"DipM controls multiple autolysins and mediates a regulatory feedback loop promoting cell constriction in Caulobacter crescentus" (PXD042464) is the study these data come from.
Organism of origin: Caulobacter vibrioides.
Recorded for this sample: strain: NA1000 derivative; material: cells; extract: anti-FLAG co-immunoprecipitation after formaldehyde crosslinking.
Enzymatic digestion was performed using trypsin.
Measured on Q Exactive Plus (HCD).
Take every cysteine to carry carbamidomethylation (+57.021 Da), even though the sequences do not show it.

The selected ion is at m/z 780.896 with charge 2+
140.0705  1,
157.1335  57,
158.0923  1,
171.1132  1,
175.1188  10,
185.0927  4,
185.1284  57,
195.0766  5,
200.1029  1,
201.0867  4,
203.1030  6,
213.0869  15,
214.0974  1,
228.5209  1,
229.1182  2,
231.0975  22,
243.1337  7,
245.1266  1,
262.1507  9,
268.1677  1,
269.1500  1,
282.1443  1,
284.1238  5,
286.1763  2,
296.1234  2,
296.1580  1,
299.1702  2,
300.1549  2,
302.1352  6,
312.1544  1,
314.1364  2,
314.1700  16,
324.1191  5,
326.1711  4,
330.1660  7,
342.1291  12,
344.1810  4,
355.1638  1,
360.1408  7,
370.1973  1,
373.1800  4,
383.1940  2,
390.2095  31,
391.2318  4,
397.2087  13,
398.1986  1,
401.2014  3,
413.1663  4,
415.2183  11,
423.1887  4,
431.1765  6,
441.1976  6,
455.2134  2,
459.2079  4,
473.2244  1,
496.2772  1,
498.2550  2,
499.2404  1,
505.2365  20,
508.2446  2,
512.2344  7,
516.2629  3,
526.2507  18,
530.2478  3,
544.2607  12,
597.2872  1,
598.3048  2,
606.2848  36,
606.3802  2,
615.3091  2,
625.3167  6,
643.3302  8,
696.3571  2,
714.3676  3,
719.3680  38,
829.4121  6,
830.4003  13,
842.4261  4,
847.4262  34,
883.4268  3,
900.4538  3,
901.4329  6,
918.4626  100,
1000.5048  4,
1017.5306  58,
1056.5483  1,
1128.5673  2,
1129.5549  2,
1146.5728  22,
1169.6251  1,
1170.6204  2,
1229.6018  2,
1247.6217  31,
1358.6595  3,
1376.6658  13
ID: ALETEVAQLTDQSR
Estimated confidence: secure
Also possible: none close
Elemental formula: C64H109N19O26 | Monoisotopic mass: 1559.7791 Da | Share of listed intensity explained: 89% | Cleavages seen: 12 of 13 | From protein: PspA/IM30 family regulatory protein (CCNA_02447, A0A0H3CC43) | Protein positions: 58-71 | Taxon: Caulobacter vibrioides | Residues whose order the peaks leave open: A1-L2
Fragment ions: 175.1188 (y1), 262.1507 (y2), 390.2095 (y3), 505.2365 (y4), 606.2848 (y5), 719.3680 (y6), 847.4262 (y7), 918.4626 (y8), 1017.5306 (y9), 1146.5728 (y10), 1247.6217 (y11), 1376.6658 (y12), 185.1284 (b2), 314.1700 (b3), 415.2183 (b4), 544.2607 (b5), 643.3302 (b6), 714.3676 (b7), 842.4261 (b8), 1056.5483 (b10), 158.0923 (y1-NH3), 245.1266 (y2-NH3), 373.1800 (y3-NH3), 829.4121 (y7-H2O), 830.4003 (y7-NH3), 900.4538 (y8-H2O), 901.4329 (y8-NH3), 1000.5048 (y9-NH3), 1128.5673 (y10-H2O), 1129.5549 (y10-NH3), 1229.6018 (y11-H2O), 615.3091 (y11-H2O++), 1358.6595 (y12-H2O), 296.1580 (b3-H2O), 397.2087 (b4-H2O), 526.2507 (b5-H2O), 625.3167 (b6-H2O), 696.3571 (b7-H2O), 157.1335 (a2), 286.1763 (a3), 516.2629 (a5), 171.1132 (int(VA)), 200.1029 (int(AQ)), 203.1030 (int(ET-CO)), 213.0869 (int(ET-H2O)), 229.1182 (int(EV)), 231.0975 (int(ET)), 243.1337 (int(LE)), 282.1443 (int(EVA-H2O)), 299.1702 (int(VAQ)), 300.1549 (int(EVA)), 312.1544 (int(TEV-H2O)), 326.1711 (int(LET-H2O)), 330.1660 (int(TEV)), 342.1291 (int(ETE-H2O)), 344.1810 (int(LET)), 360.1408 (int(ETE)), 401.2014 (int(TEVA)), 459.2079 (int(ETEV)), 473.2244 (int(LETE))